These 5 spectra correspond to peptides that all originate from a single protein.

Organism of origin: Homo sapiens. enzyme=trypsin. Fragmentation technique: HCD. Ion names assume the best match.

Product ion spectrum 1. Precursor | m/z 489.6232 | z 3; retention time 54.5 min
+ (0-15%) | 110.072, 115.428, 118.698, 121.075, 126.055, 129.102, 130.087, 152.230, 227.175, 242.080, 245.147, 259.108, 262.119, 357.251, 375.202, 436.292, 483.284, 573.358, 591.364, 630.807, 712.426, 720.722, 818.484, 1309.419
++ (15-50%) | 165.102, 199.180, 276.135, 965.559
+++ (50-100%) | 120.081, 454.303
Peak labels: 357.251 is y3 +PLK, 454.303 is y4 +P, 591.364 is y5 +H, 818.484 is y7 +NI, 965.559 is y8 +F, 483.284 is y8^2, 276.135 is b2 +FQ, 129.102 is y1-H2O, 130.087 is y1-NH3, 436.292 is y4-H2O, 259.108 is b2-NH3, 199.180 is internal-II-CO, 227.175 is internal-II, 262.119 is internal-FN, 375.202 is internal-IFN, 110.072 is immonium H, 120.081 is immonium F
Plausible peptides:
  FQIIFNIHPPLK (confidence 0.99)

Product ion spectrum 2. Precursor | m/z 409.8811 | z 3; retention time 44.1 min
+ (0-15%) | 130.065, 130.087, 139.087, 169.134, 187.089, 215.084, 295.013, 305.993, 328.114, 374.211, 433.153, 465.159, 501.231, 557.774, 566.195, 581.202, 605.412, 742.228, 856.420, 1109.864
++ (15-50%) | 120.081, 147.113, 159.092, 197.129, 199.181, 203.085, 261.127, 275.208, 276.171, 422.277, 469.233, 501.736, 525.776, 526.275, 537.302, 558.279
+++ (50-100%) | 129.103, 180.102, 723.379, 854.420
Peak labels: 147.113 is y1 +K, 275.208 is y2 +K, 422.277 is y3 +F, 537.302 is y4 +D, 723.379 is y5 +W, 854.420 is y6 +M, 501.231 is y7^2 +M[+15.9949], 557.774 is y8^2 +L, 374.211 is b3 +ILM[+15.9949], 129.103 is y1-H2O, 130.087 is y1-NH3, 469.233 is y7-CH4SO^2, 525.776 is y8-CH4SO^2, 199.181 is a2, 261.127 is internal-LM[+15.9949], 276.171 is internal-FK, 433.153 is internal-MWD, 465.159 is internal-M[+15.9949]MW, 120.081 is immonium F, 159.092 is immonium W, 526.275 is y8-CH4SO^2+i
Plausible peptides:
  ILM[+15.9949]MWDFKK (confidence 0.98)

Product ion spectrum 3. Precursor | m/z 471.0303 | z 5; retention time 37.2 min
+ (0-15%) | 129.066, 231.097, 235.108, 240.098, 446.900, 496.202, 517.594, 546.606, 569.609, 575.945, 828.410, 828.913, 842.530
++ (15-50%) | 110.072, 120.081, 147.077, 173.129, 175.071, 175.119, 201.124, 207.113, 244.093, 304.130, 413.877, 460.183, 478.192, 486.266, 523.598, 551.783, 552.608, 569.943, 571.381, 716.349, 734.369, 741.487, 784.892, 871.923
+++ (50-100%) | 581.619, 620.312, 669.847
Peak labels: 175.119 is y1 +R, 716.349 is y6, 486.266 is y8^2 +VR, 551.783 is y9^2 +M, 620.312 is y10^2 +H, 413.877 is y10^3, 669.847 is y11^2 +V, 446.900 is y11^3, 734.369 is y12^2 +E, 784.892 is y13^2 +T, 523.598 is y13^3, 828.410 is y14^2 +S, 552.608 is y14^3, 871.923 is y15^2 +S, 581.619 is y15^3, 175.071 is b2 +SS, 496.202 is b5 +SFS, 244.093 is b3-H2O, 478.192 is b5-H2O, 147.077 is a2, 173.129 is internal-SL-CO, 201.124 is internal-SL, 207.113 is internal-SF-CO, 231.097 is internal-TE, 235.108 is internal-SF, 110.072 is immonium H, 120.081 is immonium F, 828.913 is y14^2+i
Plausible peptides:
  SSSFSLSSTEVHMVRPGYSHR (confidence 0.99)

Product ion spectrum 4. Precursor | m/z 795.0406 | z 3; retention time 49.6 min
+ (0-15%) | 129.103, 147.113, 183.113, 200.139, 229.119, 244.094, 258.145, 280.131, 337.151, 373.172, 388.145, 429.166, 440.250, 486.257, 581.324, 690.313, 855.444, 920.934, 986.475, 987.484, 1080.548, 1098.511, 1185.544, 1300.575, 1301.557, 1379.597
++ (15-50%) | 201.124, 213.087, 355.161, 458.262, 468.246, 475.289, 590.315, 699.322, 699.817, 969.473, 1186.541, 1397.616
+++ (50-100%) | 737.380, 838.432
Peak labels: 147.113 is y1 +K, 475.289 is y4 +TNI, 590.315 is y5 +D, 737.380 is y6 +F, 838.432 is y7 +T, 969.473 is y8 +M, 1098.511 is y9 +E, 1185.544 is y10 +S, 1300.575 is y11 +D, 1397.616 is y12 +P, 699.322 is y12^2, 229.119 is b2 +EV, 373.172 is b4 +SG, 486.257 is b5 +L, 986.475 is b10, 129.103 is y1-H2O, 458.262 is y4-NH3, 1379.597 is y12-H2O, 690.313 is y12-H2O^2, 355.161 is b4-H2O, 468.246 is b5-H2O, 581.324 is b6-H2O, 201.124 is a2, 213.087 is internal-PD, 244.094 is internal-DQ, 258.145 is internal-SGL, 388.145 is internal-GSDQ, 987.484 is b10+i
Plausible peptides:
  EVSGLLGSDQPDSEMTFDTNIK (confidence 0.99)

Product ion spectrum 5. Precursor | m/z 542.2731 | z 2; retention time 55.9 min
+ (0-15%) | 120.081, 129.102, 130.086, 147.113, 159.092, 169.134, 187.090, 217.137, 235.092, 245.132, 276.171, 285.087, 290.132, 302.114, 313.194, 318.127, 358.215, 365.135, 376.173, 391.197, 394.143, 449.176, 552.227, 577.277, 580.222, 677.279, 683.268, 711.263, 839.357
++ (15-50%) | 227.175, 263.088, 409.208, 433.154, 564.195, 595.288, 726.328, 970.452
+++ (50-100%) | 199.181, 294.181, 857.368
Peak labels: 147.113 is y1 +K, 294.181 is y2 +F, 409.208 is y3 +D, 595.288 is y4 +W, 726.328 is y5 +M, 857.368 is y6 +M, 970.452 is y7 +L, 227.175 is b2 +IL, 358.215 is b3 +M, 129.102 is y1-H2O, 130.086 is y1-NH3, 276.171 is y2-H2O, 391.197 is y3-H2O, 577.277 is y4-H2O, 839.357 is y6-H2O, 199.181 is a2, 217.137 is internal-LM-CO, 235.092 is internal-MM-CO, 245.132 is internal-LM, 263.088 is internal-MM, 290.132 is internal-MW-CO, 302.114 is internal-WD, 318.127 is internal-MW, 376.173 is internal-LMM, 433.154 is internal-MWD, 564.195 is internal-MMWD, 580.222 is internal-MWDF, 120.081 is immonium F, 159.092 is immonium W
Plausible peptides:
  ILMMWDFK (confidence 0.99)

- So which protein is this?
  Protein associated with UVRAG as autophagy enhancer (RUBCNL, Q9H714).

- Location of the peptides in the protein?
  SSSFSLSSTEVHMVRPGYSHR (124-144), EVSGLLGSDQPDSEMTFDTNIK (240-261), FQIIFNIHPPLK (411-422), ILMMWDFK (475-482), ILMMWDFKK (475-483).

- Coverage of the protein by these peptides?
  64 of the 662 residues, or 10%.